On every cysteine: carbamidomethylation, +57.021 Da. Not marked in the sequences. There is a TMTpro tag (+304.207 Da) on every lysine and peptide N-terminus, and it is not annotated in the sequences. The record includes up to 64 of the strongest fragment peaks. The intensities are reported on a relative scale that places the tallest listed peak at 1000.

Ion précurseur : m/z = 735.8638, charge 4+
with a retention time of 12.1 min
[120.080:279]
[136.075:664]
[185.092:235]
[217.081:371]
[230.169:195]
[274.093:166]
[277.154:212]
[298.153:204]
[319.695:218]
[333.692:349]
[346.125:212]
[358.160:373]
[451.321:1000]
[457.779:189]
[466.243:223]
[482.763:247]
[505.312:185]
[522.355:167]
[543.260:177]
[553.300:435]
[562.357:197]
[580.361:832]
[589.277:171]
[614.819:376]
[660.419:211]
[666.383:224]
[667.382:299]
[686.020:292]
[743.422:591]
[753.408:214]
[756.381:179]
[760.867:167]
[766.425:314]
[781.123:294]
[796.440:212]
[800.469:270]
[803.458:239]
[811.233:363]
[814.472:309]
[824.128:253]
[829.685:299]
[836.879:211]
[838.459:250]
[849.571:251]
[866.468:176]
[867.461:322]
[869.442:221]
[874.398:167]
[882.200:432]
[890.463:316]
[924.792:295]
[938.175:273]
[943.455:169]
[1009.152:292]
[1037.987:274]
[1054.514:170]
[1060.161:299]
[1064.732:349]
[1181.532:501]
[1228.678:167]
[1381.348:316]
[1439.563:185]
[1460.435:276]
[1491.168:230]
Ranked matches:
1. M(+15.99)TLSNPSELDELMSEEAYEK (0.90)
PTMs: oxidation on M1; Elemental formula: C113[13C]14H204N24[15N]4O46S2; Theoretical neutral mass: 2939.4277 Da; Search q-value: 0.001; Protein: Glycine cleavage system H protein, mitochondrial (GCSH, P23434); Precursor neutral mass: 2939.426 Da
Peak annotations: imm(Y) at 136.08, int. SEE at 346.13, int. ELD at 358.16, y1 at 451.32, b2 at 553.30, y2-H2O at 562.36, y2 at 580.36, b3 at 666.38, y3 at 743.42, b4 at 753.41, y4-H2O at 796.44, b5-CH4SO at 803.46, y4 at 814.47, b5 at 867.46

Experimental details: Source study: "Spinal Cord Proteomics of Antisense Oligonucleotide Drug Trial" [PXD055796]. Taxon: Homo sapiens. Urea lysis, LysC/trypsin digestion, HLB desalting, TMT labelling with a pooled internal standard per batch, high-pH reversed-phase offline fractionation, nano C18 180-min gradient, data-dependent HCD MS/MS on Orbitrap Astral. Sample details: run type: fraction series; material: spinal cord tissue; extract: high-pH reversed-phase peptide fraction; fraction: 58. Proteins were proteolysed with trypsin. These are HCD spectra acquired on Orbitrap Astral.